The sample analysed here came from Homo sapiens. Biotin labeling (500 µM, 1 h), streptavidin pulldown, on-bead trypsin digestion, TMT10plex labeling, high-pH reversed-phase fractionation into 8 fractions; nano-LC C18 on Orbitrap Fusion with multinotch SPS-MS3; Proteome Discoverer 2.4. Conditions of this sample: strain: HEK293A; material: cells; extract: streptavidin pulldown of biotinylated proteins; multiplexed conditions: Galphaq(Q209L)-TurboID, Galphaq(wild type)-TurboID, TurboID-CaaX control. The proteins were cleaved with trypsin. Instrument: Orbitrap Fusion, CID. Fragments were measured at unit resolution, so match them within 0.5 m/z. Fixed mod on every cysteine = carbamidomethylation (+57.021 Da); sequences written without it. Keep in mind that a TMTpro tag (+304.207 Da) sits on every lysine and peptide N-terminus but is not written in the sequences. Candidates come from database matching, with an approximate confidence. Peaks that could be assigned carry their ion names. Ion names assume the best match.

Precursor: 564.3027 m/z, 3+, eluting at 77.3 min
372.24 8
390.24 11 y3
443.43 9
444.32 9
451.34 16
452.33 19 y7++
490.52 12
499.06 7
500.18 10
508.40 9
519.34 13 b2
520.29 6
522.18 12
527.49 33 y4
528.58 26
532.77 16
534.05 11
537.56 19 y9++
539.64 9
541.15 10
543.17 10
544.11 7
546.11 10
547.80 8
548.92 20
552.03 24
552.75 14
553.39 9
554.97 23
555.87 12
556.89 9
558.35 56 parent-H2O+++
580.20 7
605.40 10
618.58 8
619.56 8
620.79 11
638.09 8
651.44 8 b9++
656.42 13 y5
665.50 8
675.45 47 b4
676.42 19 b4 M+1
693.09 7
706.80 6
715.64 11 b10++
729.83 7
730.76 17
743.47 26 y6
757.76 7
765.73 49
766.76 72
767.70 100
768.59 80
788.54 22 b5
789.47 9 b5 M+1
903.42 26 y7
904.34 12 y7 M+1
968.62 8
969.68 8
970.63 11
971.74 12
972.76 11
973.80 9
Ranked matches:
* TLVGICSEHQSR, probability 99%
Modifications: only the fixed ones
Elemental formula: C64[13C]7H120N20[15N]2O23S
Theoretical neutral mass: 1689.8793 Da
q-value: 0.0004
Protein match: Protein unc-45 homolog A (UNC45A, Q9H3U1)
Precursor neutral mass: 1689.886 Da
Order not shown by the fragments: T1-L2, S11-R12